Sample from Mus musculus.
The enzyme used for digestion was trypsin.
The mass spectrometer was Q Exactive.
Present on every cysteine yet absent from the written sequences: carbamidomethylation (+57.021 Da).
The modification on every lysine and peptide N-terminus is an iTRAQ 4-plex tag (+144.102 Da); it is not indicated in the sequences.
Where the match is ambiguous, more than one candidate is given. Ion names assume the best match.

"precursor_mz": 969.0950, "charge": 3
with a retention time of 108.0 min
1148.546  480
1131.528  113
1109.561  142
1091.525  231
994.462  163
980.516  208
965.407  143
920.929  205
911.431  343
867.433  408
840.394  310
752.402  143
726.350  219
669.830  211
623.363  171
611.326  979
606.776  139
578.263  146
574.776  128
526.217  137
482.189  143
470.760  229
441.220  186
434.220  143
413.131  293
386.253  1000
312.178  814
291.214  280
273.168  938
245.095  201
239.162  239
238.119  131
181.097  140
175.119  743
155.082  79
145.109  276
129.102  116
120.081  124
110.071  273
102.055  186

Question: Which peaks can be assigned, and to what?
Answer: 175.119: y1 +R, 312.178: y2 +H, 441.220: y3 +E, 611.326: y5 +GL, 726.350: y6 +D, 840.394: y7 +N, 911.431: y8 +A, 578.263: y10++ +PM[Oxidation], 606.776: y11++ +G, 273.168: b1 +Q, 386.253: b2 +I, 965.407: b7, 1091.525: y10-CH4SO, 1148.546: y11-CH4SO, 574.776: y11-CH4SO++, 623.363: b5-H3PO4, 752.402: b6-H3PO4, 867.433: b7-H3PO4, 980.516: b8-H3PO4, 1109.561: b9-H3PO4, 155.082: int GP, 245.095: int PM[Oxidation], 102.055: immonium E, 110.071: immonium H, 145.109: intact tag

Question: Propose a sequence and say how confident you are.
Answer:
1) QIPS[Phospho]AEDLETDGGGVGPM[Oxidation]ANDGLEHR (99%)